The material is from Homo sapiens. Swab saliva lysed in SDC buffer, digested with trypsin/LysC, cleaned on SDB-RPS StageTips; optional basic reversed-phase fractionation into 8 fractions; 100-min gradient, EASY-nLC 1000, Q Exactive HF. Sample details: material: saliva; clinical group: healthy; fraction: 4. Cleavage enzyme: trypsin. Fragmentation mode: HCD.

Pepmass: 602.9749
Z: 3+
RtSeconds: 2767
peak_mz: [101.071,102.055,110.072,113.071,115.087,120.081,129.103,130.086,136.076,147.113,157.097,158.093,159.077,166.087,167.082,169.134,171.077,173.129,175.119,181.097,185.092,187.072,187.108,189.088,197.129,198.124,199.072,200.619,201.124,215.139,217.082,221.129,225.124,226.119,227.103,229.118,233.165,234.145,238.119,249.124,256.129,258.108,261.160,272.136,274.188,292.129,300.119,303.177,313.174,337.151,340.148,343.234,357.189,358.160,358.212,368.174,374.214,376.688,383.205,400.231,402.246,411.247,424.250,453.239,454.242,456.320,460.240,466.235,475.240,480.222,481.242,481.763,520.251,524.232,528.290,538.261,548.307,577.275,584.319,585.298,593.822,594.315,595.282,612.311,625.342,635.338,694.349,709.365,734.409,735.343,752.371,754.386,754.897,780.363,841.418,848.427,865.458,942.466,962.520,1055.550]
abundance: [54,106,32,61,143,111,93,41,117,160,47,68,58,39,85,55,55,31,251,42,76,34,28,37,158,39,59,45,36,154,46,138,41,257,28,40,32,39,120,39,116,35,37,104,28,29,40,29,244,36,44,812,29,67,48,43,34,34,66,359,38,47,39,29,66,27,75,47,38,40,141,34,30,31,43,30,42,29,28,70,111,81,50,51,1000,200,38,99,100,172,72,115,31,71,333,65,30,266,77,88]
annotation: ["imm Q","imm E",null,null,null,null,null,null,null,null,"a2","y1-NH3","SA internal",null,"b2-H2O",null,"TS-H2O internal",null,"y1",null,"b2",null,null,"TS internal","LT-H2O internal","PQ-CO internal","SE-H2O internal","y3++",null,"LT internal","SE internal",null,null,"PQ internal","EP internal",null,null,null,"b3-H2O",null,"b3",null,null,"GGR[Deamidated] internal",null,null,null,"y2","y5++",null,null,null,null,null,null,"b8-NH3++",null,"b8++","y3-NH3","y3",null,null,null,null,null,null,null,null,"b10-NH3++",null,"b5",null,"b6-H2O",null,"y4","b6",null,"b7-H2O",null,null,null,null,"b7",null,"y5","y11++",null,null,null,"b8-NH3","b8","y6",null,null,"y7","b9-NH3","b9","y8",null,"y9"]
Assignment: PSAPQGGR[Deamidated]LTSEPQPQR 0.99
Precursor error: +0.5 ppm; Matched intensity: 58%; Bond coverage: 14 of 16; From protein: Ras-related protein Rab-14 (RAB14, P61106); Protein's organism: Homo sapiens; Neutral mass: 1805.903 Da; Residues the ladder does not order: P1-S2, P4-Q5